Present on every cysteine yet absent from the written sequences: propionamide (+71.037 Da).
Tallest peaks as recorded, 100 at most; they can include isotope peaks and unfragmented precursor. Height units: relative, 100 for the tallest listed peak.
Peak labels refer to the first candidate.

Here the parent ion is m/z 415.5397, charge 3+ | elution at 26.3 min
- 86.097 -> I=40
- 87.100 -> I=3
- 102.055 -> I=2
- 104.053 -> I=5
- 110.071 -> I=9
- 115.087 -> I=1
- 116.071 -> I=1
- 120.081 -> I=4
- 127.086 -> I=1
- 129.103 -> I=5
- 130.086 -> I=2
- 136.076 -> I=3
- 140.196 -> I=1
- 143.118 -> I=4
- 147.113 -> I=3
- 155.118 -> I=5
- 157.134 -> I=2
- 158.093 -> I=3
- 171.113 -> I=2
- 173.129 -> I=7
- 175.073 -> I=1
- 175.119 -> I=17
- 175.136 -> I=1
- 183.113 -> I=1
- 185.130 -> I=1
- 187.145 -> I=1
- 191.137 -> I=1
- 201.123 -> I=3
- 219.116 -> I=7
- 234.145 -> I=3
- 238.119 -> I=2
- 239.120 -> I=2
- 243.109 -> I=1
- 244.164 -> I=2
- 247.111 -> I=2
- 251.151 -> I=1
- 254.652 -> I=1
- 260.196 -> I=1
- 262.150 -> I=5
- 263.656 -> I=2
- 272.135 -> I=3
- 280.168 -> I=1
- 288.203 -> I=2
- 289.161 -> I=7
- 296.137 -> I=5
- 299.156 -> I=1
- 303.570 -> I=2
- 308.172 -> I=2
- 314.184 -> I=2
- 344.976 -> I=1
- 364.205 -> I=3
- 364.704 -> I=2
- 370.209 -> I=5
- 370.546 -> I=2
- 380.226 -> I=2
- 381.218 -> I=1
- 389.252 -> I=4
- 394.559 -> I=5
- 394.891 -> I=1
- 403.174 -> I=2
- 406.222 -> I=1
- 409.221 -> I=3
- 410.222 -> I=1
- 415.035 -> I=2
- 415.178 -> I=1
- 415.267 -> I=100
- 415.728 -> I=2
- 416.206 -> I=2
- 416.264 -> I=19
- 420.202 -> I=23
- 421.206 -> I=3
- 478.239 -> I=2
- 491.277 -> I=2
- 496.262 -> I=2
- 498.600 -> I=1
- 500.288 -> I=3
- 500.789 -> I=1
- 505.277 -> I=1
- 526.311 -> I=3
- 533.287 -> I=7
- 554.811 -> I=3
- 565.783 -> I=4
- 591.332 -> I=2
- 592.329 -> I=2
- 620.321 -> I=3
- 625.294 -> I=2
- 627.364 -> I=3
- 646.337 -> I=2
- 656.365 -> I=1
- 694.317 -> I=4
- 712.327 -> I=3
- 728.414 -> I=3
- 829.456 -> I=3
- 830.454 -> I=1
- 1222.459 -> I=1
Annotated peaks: y(1) at 175.119, y(2) at 289.161, y(3) at 420.202, y(4) at 533.287, y(5) at 620.321, b(3) at 296.137, b(4) at 409.221, b(6) at 625.294, b(7) at 712.327, y(1)-NH3 at 158.093, y(2)-NH3 at 272.135, y(3)-NH3 at 403.174, b(5)-H2O at 478.239, b(7)-H2O at 694.317, int. LS-CO at 173.129, int. LS-H2O at 183.113, int. LS at 201.123, int. HL at 251.151, int. GHL at 308.172, L/I immonium at 86.097, E immonium at 102.055, M immonium at 104.053, H immonium at 110.071, L/I immonium isotope at 87.100, b(4) isotope at 410.222, y(3) isotope at 421.206
ID: TGHLSESLMNR
Assignment confidence: firm
Also possible: none close
Modified residues: none | Chemical formula: C50H85N17O18S | Theoretical neutral mass: 1243.5979 Da | Precursor mass error: -0.5 ppm | Intensity explained: 37% | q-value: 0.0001 | Neutral mass: 1243.597 Da

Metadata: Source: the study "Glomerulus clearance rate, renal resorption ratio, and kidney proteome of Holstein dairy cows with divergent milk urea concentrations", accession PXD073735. Species of origin: Bos taurus. The sample: strain: German Holstein; material: kidney cortex and medulla; medium: total mixed ration, 15% crude protein. Digestion was done with trypsin. The mass spectrometer used for acquisition was Q Exactive HF.